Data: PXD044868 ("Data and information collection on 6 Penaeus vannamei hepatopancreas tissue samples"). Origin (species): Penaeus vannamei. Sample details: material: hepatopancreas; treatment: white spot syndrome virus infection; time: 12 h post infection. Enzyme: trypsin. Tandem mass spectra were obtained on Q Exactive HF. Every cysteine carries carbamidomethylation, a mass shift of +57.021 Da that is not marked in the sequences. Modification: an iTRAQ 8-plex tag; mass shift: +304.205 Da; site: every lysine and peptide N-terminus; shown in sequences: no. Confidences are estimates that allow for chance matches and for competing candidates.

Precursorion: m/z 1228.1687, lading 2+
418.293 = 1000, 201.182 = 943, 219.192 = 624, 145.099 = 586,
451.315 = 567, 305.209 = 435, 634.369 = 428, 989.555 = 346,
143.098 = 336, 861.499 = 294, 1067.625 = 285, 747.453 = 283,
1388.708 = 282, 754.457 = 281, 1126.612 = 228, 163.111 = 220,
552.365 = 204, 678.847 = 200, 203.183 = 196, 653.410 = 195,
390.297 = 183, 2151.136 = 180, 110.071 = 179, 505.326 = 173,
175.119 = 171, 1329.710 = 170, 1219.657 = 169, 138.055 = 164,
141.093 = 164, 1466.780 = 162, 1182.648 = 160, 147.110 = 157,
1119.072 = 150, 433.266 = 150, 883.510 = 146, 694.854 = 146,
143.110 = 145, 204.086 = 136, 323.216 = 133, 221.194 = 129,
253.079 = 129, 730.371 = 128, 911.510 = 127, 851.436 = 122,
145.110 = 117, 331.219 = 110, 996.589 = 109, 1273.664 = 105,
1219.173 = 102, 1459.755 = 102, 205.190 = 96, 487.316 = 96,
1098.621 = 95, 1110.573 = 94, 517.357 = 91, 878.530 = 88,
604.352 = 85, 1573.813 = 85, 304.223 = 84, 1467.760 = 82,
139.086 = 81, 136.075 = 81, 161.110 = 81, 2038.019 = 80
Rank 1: ISELNQHFDALETTTK
Match probability: 99%
Mods: only the fixed ones; Molecular formula: C94[13C]14H175N27[15N]2O35; Calculated monoisotopic mass: 2454.3216 Da; Precursor mass error: +0.5 ppm; Explained intensity: 54%; Bonds covered: 15 of 15; Protein's organism: Penaeus vannamei; Measured neutral mass: 2454.323 Da; Stretches of unproven order: none
Fragment ions: immonium H at 110.07 | cleaved tag at 305.21 | a1 at 390.30 | b1 at 418.29 | y1 at 451.32 | b2-H2O at 487.32 | b2 at 505.33 | y2 at 552.37 | b3 at 634.37 | y3 at 653.41 | b9^2+ at 694.85 | b10^2+ at 730.37 | b4 at 747.45 | y4 at 754.46 | b12^2+ at 851.44 | b5 at 861.50 | y5 at 883.51 | b6 at 989.56 | y6 at 996.59 | y7 at 1067.63 | a7 at 1098.62 | b7 at 1126.61 | y8 at 1182.65 | prec-H2O^2+ at 1219.17 | prec-NH3^2+ at 1219.66 | b8 at 1273.66 | y9 at 1329.71 | b9 at 1388.71 | b10 at 1459.76 | y10 at 1466.78 | y15 at 2038.02